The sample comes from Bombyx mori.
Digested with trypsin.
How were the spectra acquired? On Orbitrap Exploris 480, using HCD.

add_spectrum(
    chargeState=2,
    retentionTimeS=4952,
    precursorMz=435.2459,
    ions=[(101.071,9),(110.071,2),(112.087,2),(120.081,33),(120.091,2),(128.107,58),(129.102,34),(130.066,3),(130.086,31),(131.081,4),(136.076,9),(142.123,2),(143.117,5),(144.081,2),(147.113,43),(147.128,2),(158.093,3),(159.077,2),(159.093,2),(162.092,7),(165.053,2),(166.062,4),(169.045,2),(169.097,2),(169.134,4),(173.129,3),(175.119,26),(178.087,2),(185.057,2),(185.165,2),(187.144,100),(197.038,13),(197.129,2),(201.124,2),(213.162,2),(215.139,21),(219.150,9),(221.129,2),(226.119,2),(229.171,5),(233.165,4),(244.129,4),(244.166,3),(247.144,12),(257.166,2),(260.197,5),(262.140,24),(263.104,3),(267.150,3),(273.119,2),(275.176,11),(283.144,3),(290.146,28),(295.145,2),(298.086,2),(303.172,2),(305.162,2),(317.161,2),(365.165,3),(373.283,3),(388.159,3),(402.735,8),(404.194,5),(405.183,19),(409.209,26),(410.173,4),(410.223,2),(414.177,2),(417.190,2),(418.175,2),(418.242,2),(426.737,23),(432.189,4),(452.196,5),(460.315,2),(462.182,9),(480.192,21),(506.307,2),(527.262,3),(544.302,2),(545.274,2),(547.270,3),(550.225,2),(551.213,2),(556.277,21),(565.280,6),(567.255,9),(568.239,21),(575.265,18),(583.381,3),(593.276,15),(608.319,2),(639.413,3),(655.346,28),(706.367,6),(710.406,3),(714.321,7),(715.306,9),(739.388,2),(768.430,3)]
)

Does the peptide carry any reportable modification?
No, none to report.

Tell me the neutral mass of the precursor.
The m/z less the proton mass (1.00728), all multiplied by 2, is 868.477 Da.

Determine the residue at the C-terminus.
The residue is lysine (K).

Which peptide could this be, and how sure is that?
TLVFFDK, 0.90

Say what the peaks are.
* 187.144 = a2
* 147.113 = y1
* 129.102 = y1-H2O
* 120.081 = immonium F
* 130.086 = y1-NH3
* 655.346 = y5
* 409.209 = y3
* 262.140 = y2
* 556.277 = y4
* 215.139 = b2
* 247.144 = internal VF
* 219.150 = internal VF-CO
* 410.173 = internal FFD
* 244.129 = y2-H2O
* 267.150 = internal FF-CO
* 768.430 = y6
* 263.104 = internal FD
* 197.129 = b2-H2O
* 185.165 = internal LV-CO
* 295.145 = internal FF
* 213.162 = internal LV

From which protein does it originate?
Peptidase S1 domain-containing protein (A0A8R2GAC0), residues 907 to 913; the same sequence is also encoded elsewhere (other genes: 1).